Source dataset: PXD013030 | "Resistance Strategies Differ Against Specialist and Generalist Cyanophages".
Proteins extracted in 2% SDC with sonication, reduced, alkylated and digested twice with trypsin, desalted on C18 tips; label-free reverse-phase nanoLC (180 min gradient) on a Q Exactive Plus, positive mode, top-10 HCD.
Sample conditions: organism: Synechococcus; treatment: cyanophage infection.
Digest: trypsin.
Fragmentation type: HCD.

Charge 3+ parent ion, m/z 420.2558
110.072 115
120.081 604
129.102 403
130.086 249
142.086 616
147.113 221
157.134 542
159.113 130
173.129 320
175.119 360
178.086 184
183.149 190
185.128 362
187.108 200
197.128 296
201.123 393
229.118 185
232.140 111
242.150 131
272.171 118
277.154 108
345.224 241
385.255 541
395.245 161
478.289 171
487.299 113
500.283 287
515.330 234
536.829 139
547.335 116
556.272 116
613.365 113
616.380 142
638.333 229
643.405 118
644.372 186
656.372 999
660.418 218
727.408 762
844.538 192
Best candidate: K(+58.01)VEAIIRPFK (confidence 75%); or other (confidence 25%)
Measured neutral mass: 1257.746 Da
Explained peaks: [(120.081, "imm. F"), (129.102, "y1-H2O"), (130.086, "y1-NH3"), (147.113, "y1"), (159.113, "a1"), (277.154, "y2-NH3"), (478.289, "y8-H2O^2"), (487.299, "y8^2"), (536.829, "y9^2"), (547.335, "y4"), (660.418, "y5"), (844.538, "y7")]